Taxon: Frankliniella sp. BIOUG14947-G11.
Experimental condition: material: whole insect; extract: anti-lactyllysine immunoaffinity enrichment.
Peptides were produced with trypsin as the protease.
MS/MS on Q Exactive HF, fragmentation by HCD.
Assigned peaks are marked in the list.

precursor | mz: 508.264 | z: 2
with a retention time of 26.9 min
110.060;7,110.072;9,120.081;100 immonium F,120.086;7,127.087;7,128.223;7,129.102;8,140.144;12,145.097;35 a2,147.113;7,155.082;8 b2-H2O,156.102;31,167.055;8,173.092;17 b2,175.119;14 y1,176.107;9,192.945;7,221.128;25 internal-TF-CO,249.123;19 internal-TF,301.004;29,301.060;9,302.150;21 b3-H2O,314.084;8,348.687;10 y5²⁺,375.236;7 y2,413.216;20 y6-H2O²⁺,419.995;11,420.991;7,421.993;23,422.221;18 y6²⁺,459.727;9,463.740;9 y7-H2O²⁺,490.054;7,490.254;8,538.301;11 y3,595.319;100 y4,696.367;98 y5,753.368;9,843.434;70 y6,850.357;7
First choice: ATFTGYK[Lactyl]R
Probability: 0.90
Also possible: none
Formula: C46H70N12O14 | Theoretical neutral mass: 1014.5134 Da | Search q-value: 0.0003 | Stretches of unproven order: A1-T2